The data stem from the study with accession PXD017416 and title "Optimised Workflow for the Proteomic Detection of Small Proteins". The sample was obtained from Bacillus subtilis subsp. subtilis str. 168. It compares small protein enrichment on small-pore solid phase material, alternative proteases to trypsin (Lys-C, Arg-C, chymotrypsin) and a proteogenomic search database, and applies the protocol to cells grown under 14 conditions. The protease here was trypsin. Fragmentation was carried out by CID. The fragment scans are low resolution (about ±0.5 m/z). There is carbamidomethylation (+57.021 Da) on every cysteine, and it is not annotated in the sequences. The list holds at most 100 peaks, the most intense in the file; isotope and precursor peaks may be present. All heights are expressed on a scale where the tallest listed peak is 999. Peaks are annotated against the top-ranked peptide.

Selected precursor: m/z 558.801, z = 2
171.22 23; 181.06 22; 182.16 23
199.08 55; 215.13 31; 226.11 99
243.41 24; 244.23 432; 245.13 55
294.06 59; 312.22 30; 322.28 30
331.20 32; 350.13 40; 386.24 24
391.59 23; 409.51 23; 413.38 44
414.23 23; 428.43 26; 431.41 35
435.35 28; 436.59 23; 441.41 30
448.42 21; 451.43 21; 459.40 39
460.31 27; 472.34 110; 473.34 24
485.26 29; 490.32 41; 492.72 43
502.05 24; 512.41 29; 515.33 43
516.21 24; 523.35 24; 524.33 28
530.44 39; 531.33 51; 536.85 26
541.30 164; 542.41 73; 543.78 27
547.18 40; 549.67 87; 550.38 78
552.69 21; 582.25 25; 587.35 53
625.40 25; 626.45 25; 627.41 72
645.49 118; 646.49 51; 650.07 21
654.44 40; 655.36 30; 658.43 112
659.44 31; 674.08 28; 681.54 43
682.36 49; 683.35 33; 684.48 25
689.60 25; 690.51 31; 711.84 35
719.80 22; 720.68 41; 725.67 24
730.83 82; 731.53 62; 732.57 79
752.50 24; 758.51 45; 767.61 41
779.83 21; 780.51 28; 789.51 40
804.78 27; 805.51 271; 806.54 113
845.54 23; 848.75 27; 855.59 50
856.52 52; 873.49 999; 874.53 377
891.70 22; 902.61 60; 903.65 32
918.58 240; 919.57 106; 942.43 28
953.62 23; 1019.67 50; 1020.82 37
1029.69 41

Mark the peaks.
244.23 is y2, 472.34 is y4, 587.35 is y5, 658.43 is y6, 805.51 is y7, 918.58 is y8, 1019.67 is y9, 199.08 is b2, 312.22 is b3, 459.40 is b4, 530.44 is b5, 645.49 is b6, 758.51 is b7, 873.49 is b8, 226.11 is y2-H2O, 181.06 is b2-H2O, 512.41 is b5-H2O, 627.41 is b6-H2O, 171.22 is a2, 431.41 is a4, 549.67 is prec-H2O 2+, 473.34 is y4 iso1, 646.49 is b6 iso1, 659.44 is y6 iso1, 806.54 is y7 iso1, 874.53 is b8 iso1, 919.57 is y8 iso1, 1020.82 is y9 iso1

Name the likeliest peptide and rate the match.
PTIFADLDPK - 0.99

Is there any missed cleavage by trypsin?
Missed cleavages: none.

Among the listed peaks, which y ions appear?
y2, y4, y5, y6, y7, y8 and y9.

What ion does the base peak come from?
That's b8 at m/z 873.49, in other words the first 8 residues (PTIFADLD), charge 1+.